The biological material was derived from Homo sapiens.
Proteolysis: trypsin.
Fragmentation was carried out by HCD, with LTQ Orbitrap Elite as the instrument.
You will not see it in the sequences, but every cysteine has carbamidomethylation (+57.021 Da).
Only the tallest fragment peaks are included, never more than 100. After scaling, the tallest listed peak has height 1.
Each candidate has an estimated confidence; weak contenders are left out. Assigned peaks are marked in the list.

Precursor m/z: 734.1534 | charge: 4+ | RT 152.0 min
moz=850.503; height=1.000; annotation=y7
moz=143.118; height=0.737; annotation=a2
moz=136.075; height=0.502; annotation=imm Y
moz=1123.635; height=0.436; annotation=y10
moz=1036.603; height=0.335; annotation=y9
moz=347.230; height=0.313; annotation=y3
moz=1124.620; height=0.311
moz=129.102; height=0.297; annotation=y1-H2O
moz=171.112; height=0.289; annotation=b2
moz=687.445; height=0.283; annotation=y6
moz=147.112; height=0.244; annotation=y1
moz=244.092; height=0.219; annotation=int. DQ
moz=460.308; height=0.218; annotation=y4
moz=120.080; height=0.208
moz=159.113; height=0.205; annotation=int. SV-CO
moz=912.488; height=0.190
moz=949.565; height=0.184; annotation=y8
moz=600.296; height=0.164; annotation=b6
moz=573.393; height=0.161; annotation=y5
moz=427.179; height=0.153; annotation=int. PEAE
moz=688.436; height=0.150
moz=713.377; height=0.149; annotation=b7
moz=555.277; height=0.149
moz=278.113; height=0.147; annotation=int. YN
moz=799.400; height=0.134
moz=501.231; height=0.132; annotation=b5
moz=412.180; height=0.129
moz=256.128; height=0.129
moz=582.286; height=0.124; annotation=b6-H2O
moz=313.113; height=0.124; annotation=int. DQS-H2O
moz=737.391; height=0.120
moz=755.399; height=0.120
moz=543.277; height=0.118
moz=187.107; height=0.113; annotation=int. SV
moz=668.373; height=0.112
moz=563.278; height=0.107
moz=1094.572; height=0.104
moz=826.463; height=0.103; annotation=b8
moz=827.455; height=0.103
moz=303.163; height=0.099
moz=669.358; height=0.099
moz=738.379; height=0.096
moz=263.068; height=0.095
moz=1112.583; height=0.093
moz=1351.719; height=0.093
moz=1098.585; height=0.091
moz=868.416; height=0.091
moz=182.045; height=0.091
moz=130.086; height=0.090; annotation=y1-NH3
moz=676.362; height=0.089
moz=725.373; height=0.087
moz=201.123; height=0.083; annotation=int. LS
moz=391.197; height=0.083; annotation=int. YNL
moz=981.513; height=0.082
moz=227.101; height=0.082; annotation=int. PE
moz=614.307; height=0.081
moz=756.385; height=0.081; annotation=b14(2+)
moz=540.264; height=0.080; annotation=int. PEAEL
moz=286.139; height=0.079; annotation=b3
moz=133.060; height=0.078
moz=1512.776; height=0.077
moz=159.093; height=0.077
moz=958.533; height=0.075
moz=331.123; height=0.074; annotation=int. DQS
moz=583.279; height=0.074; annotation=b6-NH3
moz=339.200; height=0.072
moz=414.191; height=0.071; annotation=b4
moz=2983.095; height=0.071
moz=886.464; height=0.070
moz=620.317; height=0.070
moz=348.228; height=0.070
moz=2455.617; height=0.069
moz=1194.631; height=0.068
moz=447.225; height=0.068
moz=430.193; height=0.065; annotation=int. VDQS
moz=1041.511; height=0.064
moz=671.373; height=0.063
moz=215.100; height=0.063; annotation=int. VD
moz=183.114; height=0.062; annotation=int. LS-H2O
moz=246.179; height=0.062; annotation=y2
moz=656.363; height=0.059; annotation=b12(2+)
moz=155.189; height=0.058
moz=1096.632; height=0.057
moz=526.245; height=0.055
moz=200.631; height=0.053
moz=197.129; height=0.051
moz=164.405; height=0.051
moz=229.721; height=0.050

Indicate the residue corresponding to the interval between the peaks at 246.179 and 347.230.
With a residue mass of 101.048, threonine (T) matches the gap of 101.051.

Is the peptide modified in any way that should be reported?
Nope.

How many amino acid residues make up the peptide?
27 residues.

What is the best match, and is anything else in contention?
AVDQSVLLMKPEAELSVSSVYNLLTVK (0.99)

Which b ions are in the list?
b2, b3, b4, b5, b6, b7, b8, b12 and b14.